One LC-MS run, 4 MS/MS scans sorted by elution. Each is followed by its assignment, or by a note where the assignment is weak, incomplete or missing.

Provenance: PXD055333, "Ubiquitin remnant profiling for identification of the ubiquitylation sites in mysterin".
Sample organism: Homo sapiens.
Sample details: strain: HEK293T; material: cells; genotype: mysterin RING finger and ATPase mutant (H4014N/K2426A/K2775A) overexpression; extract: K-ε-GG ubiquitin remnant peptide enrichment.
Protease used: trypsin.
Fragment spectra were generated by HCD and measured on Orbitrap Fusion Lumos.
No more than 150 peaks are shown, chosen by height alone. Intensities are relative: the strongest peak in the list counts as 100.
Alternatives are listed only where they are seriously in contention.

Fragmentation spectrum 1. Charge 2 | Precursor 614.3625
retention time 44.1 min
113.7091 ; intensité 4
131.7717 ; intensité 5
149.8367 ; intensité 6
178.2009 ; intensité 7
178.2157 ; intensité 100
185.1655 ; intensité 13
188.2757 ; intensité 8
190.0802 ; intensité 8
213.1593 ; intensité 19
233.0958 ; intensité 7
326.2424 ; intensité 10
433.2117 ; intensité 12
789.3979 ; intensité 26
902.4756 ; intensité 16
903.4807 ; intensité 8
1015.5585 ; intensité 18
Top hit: LVLINK[GG]SGNR
Reliability: fairly confident
Modified residues: a diglycine remnant of ubiquitin on K6 | Formula: C52H94N18O16 | Error: +0.8 ppm | Measured neutral mass: 1226.710 Da
Ions assigned:
* 433.2117 = y4
* 789.3979 = y6
* 902.4756 = y7
* 1015.5585 = y8
* 213.1593 = b2
* 326.2424 = b3
* 185.1655 = a2
* 903.4807 = y7 isotope

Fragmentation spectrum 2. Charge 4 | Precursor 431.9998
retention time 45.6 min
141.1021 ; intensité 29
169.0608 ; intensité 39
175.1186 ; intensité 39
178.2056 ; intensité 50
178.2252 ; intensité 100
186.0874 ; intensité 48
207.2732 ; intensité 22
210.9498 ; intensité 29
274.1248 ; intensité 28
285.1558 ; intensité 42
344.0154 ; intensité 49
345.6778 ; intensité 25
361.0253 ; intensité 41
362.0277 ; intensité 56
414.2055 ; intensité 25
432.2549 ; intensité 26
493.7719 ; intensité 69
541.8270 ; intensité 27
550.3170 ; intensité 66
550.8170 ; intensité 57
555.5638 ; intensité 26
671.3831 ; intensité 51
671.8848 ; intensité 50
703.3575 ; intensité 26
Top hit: GQVVK[GG]IIRPSETAGR
Reliability: fairly confident
Modified residues: a diglycine remnant of ubiquitin on K5 | Formula: C73H129N25O23 | Error: +0.5 ppm | Measured neutral mass: 1723.970 Da
Ions assigned:
* 175.1186 = y1
* 493.7719 = y9++
* 550.3170 = y10++
* 671.3831 = y11++
* 186.0874 = b2
* 285.1558 = b3
* 169.0608 = b2-NH3
* 550.8170 = y10++ isotope
* 671.8848 = y11++ isotope

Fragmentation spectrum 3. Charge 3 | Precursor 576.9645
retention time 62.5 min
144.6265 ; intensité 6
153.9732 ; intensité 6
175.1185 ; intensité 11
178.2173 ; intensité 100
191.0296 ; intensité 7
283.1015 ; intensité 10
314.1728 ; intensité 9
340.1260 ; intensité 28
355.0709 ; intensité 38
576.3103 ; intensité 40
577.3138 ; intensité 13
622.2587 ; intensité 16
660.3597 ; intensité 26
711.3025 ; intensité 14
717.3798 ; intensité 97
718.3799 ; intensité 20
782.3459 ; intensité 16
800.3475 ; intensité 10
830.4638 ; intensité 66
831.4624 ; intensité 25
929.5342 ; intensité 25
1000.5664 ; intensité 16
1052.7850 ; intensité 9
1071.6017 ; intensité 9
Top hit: EGGGGAGTAAAVLGGWK[GG]R
Reliability: fairly confident
Modified residues: a diglycine remnant of ubiquitin on K17 | Formula: C73H117N25O24 | Error: +0.8 ppm | Measured neutral mass: 1727.872 Da
Ions assigned:
* 175.1185 = y1
* 660.3597 = y4
* 717.3798 = y5
* 830.4638 = y6
* 929.5342 = y7
* 1000.5664 = y8
* 1071.6017 = y9
* 800.3475 = b11
* 283.1015 = b4-H2O
* 340.1260 = b5-H2O
* 711.3025 = b10-H2O
* 782.3459 = b11-H2O
* 718.3799 = y5 isotope
* 831.4624 = y6 isotope

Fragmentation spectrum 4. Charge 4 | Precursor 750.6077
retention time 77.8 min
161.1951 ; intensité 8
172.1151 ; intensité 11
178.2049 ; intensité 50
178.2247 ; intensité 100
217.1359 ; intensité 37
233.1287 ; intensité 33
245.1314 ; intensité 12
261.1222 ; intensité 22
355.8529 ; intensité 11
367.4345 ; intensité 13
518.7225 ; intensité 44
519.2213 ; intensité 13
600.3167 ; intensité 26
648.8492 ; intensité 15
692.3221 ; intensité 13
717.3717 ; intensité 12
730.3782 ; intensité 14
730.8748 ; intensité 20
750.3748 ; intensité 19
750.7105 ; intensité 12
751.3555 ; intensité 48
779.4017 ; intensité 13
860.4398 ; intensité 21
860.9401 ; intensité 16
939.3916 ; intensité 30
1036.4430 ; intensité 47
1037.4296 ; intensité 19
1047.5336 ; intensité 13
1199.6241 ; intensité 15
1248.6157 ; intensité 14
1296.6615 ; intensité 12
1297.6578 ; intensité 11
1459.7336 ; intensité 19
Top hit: MIPYPLEK[GG]GHLFYPYPSC[Carbamidomethyl]TETADR
Reliability: tentative
Measured neutral mass: 2998.402 Da
Ions assigned:
* 692.3221 = y6
* 939.3916 = y8
* 1036.4430 = y9
* 518.7225 = y9++
* 245.1314 = b2
* 217.1359 = a2
* 519.2213 = y9++ isotope